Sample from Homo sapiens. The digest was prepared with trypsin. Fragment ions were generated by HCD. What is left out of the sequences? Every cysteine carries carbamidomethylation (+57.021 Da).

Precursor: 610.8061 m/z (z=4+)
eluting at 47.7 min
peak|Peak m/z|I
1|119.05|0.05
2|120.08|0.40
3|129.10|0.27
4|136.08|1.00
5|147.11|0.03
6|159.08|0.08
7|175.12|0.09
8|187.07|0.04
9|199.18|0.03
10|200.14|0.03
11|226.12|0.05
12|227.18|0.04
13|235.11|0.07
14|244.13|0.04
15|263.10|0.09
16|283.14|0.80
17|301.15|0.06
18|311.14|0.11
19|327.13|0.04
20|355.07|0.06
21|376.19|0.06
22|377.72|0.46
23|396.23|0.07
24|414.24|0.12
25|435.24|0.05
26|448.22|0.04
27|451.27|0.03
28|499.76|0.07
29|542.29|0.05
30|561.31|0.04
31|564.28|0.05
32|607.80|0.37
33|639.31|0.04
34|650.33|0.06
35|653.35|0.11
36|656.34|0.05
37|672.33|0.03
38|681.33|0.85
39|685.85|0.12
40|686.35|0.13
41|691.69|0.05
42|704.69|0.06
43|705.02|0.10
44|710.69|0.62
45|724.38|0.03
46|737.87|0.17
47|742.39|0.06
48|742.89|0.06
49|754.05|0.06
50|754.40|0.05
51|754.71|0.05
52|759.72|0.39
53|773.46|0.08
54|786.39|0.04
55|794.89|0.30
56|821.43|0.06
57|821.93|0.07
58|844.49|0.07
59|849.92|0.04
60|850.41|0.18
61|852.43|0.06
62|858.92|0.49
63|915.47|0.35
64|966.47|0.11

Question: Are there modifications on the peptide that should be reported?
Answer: Modifications to report: none.

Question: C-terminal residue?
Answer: Arginine, i.e. R.

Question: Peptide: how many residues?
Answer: Peptide length = 19 residues.

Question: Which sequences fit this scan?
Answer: YFGDKIQNIFSEEDFRLYR (0.99)

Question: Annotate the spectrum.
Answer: 175.12 [y1], 451.27 [y3], 377.72 [y5²⁺], 435.24 [y6²⁺], 499.76 [y7²⁺], 564.28 [y8²⁺], 607.80 [y9²⁺], 681.33 [y10²⁺], 737.87 [y11²⁺], 794.89 [y12²⁺], 858.92 [y13²⁺], 915.47 [y14²⁺], 653.35 [y15³⁺], 691.69 [y16³⁺], 710.69 [y17³⁺], 759.72 [y18³⁺], 311.14 [b2], 852.43 [b7], 966.47 [b8], 672.33 [y10-H2O²⁺], 849.92 [y13-H2O²⁺], 850.41 [y13-NH3²⁺], 283.14 [a2], 235.11 [int. FS], 244.13 [int. DK], 263.10 [int. DF], 301.15 [int. GDK], 414.24 [int. GDKI], 448.22 [int. FGDK], 120.08 [imm F], 136.08 [imm Y]

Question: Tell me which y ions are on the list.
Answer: y1, y3, y5, y6, y7, y8, y9, y10, y11, y12, y13, y14, y15, y16, y17 and y18.

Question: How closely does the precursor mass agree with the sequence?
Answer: We calculate m/z 610.8038, so the error is +3.8 ppm.

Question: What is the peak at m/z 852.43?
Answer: m/z 852.43 is labelled b7, which refers to the first 7 residues (YFGDKIQ), charge 1+.

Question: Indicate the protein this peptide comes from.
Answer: 2-oxoglutarate and iron-dependent oxygenase domain-containing protein 3 (OGFOD3, Q6PK18), residues 164 to 182.